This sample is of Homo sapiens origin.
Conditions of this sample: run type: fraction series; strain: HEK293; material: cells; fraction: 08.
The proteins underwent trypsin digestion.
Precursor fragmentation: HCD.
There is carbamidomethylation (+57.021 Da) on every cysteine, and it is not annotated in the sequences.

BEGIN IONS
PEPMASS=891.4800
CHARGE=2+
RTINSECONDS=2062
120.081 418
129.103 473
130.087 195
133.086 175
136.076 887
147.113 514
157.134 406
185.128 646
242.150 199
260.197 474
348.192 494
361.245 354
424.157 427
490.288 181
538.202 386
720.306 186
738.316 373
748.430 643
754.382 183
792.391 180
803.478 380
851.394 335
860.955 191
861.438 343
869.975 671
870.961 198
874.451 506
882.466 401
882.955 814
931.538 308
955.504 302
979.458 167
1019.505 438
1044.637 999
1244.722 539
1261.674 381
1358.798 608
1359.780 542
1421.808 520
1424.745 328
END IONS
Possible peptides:
1) (carb)-NEHNSILQSLLETLK	0.90
Calculated monoisotopic mass: 1780.9319 Da
Bond coverage: 10 of 14
Source protein: Kinesin light chain 1 (KLC1, Q07866)
Protein positions: 40-54
Organism: Homo sapiens
Residues the ladder does not order: N1-E2, S5-I6, S9-L11
Identified fragments:
129.103 → y1-H2O+
130.087 → y1-NH3+
147.113 → y1+
242.150 → int. LQ
260.197 → y2+
361.245 → y3+
424.157 → b3+
490.288 → y4+
538.202 → b4+
720.306 → b6-H2O+
738.316 → b6+
748.430 → y13++
803.478 → y7+
851.394 → b7+
882.466 → prec-H2O++
882.955 → prec-NH3++
931.538 → y8+
979.458 → b8+
1044.637 → y9+
1358.798 → y12+